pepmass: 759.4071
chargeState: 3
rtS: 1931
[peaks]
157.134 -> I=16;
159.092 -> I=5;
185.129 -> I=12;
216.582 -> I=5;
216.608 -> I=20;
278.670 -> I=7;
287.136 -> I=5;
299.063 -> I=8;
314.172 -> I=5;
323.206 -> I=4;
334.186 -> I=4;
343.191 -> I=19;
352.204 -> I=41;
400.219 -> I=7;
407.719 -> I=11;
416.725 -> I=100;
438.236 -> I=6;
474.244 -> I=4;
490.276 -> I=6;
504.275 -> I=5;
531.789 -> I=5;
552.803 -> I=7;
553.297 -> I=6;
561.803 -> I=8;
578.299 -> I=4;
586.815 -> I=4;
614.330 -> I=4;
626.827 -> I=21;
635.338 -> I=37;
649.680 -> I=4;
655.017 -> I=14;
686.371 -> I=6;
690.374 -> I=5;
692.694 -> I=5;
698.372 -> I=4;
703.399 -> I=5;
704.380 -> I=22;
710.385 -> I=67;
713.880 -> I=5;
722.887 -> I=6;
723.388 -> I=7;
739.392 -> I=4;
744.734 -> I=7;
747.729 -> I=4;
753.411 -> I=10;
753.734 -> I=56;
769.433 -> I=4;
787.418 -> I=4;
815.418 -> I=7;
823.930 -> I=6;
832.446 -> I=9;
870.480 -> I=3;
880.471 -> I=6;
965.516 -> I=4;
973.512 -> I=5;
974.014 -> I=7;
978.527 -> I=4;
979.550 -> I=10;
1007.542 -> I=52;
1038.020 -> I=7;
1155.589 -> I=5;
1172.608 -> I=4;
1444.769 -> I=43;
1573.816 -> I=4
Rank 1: ALEWIRTHPPKDEPQRRF
Match probability: 0.99
Close rivals: none
PTMs: none; Chemical formula: C103H158N32O27; Error: +0.9 ppm; Cleavages seen: 9 of 17; Protein: Uncharacterized protein (HERILL_LOCUS5470, A0A7R8UKM0); Order not fixed by the main ion series: A1-L2, W4-R6, P10-K11, P14-F18
Fragment matches: 157.13 -> a2, 159.09 -> imm. W, 185.13 -> b2, 314.17 -> b3, 323.21 -> internal PPK, 352.20 -> y5²⁺, 407.72 -> y6-H2O²⁺, 416.73 -> y6²⁺, 438.24 -> internal PPKD, 474.24 -> y7²⁺, 504.28 -> b8²⁺, 552.80 -> b9²⁺, 578.30 -> y9-NH3²⁺, 586.82 -> y9²⁺, 626.83 -> y10-NH3²⁺, 635.34 -> y10²⁺, 655.02 -> y15³⁺, 686.37 -> y5-NH3, 703.40 -> y5, 713.88 -> b12-H2O²⁺, 722.89 -> b12²⁺, 723.39 -> b12²⁺ iso1, 753.41 -> p-H2O³⁺, 753.73 -> p-NH3³⁺, 769.43 -> b6, 787.42 -> b13²⁺, 815.42 -> y6-NH3, 823.93 -> y13-NH3²⁺, 832.45 -> y6, 870.48 -> b7, 880.47 -> y14-NH3²⁺, 973.51 -> y15-NH3²⁺, 974.01 -> y15-NH3²⁺ iso1, 979.55 -> a8, 1007.54 -> b8, 1038.02 -> y16-NH3²⁺, 1155.59 -> y9-NH3, 1172.61 -> y9, 1444.77 -> b12, 1573.82 -> b13

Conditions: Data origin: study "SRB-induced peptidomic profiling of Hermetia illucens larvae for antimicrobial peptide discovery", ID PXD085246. The sample originates from Hermetia illucens. The study looks for antimicrobial peptides that black soldier fly larvae make when challenged with the sulfate-reducing bacterium Desulfovibrio vulgaris. Fifth-instar larvae injected with D. vulgaris were compared with untreated control larvae by peptidomics, and upregulated peptides were screened as antimicrobial candidates. Sample conditions: material: whole larvae; time: fifth-instar larvae, 24 h after challenge; treatment: untreated control; extract: 8 M urea lysate, ultrafiltration filtrate (peptides). Proteolytic digestion was not part of the sample preparation. Peptides were fragmented with HCD and the spectra were recorded on Q Exactive HF-X.